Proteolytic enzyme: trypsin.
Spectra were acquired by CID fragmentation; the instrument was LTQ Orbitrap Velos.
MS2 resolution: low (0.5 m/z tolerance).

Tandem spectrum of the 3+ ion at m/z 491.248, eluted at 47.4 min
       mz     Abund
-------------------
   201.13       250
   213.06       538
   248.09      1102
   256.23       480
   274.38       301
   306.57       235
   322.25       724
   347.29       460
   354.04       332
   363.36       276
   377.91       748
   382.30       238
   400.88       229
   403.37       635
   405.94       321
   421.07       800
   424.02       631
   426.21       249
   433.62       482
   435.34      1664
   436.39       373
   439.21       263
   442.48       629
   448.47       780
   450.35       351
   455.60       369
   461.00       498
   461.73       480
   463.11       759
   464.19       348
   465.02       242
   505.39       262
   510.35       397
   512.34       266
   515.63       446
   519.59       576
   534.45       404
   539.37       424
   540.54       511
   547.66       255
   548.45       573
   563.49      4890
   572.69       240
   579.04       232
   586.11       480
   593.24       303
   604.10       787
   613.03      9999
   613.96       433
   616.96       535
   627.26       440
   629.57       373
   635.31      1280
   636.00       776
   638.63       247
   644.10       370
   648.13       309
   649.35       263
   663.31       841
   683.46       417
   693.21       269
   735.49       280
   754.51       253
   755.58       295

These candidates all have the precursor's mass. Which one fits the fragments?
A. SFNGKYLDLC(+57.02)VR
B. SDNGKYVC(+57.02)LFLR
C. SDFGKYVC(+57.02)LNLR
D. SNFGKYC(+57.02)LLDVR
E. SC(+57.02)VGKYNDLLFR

The answer is E. The b and y ions that match come to 8 for A, 10 for B, 6 for C, 6 for D and 14 for E.

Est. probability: 0.99
Peak assignments:
y2: 322.25
y3: 435.34
y4: 548.45
y5: 663.31
y9++: 563.49
y10++: 613.03
b2: 248.09
y3 M+1: 436.39